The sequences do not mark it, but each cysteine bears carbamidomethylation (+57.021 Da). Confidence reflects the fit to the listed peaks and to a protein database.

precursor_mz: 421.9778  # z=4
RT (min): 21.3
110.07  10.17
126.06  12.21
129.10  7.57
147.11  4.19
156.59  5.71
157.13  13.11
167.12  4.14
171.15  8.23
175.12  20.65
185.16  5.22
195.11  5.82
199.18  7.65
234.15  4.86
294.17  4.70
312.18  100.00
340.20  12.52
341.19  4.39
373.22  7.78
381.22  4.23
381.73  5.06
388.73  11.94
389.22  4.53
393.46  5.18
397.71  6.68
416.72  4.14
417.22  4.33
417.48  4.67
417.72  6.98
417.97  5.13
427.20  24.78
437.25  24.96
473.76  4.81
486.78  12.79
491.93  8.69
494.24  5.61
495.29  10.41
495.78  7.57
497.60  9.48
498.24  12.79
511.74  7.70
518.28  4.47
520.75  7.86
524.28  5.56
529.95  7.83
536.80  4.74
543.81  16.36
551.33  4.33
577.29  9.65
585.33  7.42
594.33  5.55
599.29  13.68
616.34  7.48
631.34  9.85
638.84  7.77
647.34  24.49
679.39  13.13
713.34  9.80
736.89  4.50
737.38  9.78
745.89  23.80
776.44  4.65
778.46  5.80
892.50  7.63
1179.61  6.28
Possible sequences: {"PPPSRPLQVNTADHR": "99%"}
Formula: C72H117N25O22 | Calculated mass: 1683.8805 Da | Mass error: +0.9 ppm | Source protein: FAS-associated factor 2 (FAF2, Q96CS3) | Residues: 63-77 | Precursor neutral mass: 1683.882 Da
Assigned peaks: 175.12 (y1), 312.18 (y2), 156.59 (y2^2), 427.20 (y3), 498.24 (y4), 599.29 (y5), 713.34 (y6), 745.89 (y13^2), 497.60 (y13^3), 529.95 (y14^3), 397.71 (y14^4), 195.11 (b2), 373.22 (b7^2), 437.25 (b8^2), 486.78 (b9^2), 543.81 (b10^2), 594.33 (b11^2), 294.17 (y2-H2O), 736.89 (y13-H2O^2), 737.38 (y13-NH3^2), 585.33 (b11-H2O^2), 167.12 (a2), 417.48 (precursor-H2O^4), 417.72 (precursor-NH3^4), 341.19 (internal-PSR), 551.33 (internal-PSRPL), 679.39 (internal-PSRPLQ), 110.07 (imm H), 417.97 (precursor-NH3^4 iso1)

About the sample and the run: The sample under study is from Homo sapiens. Fragmentation technique: HCD.